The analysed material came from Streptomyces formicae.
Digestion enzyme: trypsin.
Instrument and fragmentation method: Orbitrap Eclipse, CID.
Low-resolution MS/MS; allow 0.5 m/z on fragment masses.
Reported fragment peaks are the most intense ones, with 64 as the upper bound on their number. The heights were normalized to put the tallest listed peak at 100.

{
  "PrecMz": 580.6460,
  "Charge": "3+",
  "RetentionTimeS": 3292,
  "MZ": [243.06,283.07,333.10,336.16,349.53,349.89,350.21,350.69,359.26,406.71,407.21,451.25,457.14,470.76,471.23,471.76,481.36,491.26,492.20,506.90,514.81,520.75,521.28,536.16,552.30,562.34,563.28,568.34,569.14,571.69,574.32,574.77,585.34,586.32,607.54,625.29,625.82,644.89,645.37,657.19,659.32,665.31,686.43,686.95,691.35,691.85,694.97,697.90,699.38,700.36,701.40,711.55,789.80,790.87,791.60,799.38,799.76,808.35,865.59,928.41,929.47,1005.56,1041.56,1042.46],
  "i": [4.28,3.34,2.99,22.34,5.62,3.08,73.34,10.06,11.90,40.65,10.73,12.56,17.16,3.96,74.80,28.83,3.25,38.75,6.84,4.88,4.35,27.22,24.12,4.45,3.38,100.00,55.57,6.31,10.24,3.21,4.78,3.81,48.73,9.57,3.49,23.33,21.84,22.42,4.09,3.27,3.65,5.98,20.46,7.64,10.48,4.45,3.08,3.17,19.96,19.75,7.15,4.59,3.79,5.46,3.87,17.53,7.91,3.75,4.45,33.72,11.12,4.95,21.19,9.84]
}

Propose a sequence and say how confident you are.
[TMTpro]-GEAHLEVDPEIAR
How sure: strong, 95%
Not ruled out: none

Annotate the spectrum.
b4++ (350.21); y3+ (359.26); b5++ (406.71); b6++ (471.23); b2+ (491.26); b2+ isotope (492.20); b7++ (520.75); b3+ (562.34); y5-NH3+ (568.34); y5+ (585.34); y5+ isotope (586.32); y11++ (625.29); b10++ (691.35); b4+ (699.38); y7+ (799.38); y8+ (928.41); y8+ isotope (929.47); y9+ (1041.56); y9+ isotope (1042.46)

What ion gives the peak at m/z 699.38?
m/z 699.38: b4+, the first 4 residues (GEAH), charge 1+.

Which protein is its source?
SIMPL domain-containing protein (KY5_1973c, A0A291Q5H4), residues 22 to 34 (not unique: other genes encoding it, 1).

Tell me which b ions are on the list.
b2, b3, b4, b5, b6, b7 and b10.

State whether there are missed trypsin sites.
No, none.